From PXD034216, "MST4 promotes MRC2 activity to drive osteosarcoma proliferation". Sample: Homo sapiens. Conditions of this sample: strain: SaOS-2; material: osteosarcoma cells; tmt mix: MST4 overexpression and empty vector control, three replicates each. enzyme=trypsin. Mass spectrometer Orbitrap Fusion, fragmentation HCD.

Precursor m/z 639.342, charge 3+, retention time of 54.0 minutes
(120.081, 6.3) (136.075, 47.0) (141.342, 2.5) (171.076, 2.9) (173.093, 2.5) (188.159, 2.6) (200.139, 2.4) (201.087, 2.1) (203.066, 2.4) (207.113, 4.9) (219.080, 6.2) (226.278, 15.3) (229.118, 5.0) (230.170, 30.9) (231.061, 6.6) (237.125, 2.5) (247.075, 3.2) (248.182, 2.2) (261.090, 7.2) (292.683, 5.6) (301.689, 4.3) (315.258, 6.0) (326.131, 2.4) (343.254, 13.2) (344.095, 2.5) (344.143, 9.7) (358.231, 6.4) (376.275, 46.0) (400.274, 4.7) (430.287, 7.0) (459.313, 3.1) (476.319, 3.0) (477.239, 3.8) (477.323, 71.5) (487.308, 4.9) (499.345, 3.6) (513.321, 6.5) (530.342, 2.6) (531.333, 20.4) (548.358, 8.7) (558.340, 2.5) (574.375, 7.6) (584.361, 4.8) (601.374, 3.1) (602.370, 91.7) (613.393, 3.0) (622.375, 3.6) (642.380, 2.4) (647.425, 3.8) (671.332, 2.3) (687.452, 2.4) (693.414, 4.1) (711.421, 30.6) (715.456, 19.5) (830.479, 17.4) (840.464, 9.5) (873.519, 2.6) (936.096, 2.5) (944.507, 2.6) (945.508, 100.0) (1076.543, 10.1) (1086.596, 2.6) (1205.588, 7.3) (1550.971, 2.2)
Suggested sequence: (tmt)-ISTAIDDMEAYTK(tmt)
Est. probability: 0.99
Other possibilities: none found
Modified residues: a TMT 6/10/11-plex tag on the N-terminus and a TMT 6/10/11-plex tag on K13
Protein's organism: Homo sapiens
Neutral mass: 1915.004 Da
Residues whose order the peaks leave open: A10-Y11
Fragment assignments:
m/z 136.075: imm(Y)
m/z 173.093: int. TA
m/z 201.087: int. EA
m/z 203.066: int. DD-CO
m/z 219.080: int. DM-CO
m/z 229.118: int. ID
m/z 230.170: tag ion
m/z 231.061: int. DD
m/z 247.075: int. DM
m/z 261.090: int. ME
m/z 315.258: a1+
m/z 343.254: b1+
m/z 344.143: int. IDD
m/z 376.275: y1+
m/z 430.287: b2+
m/z 459.313: y2-H2O+
m/z 477.323: y2+
m/z 513.321: b3-H2O+
m/z 531.333: b3+
m/z 574.375: a4+
m/z 584.361: b4-H2O+
m/z 602.370: b4+
m/z 622.375: y3-H2O+
m/z 693.414: y4-H2O+
m/z 711.421: y4+
m/z 715.456: b5+
m/z 830.479: b6+
m/z 840.464: y5+
m/z 945.508: b7+
m/z 1076.543: b8+
m/z 1205.588: b9+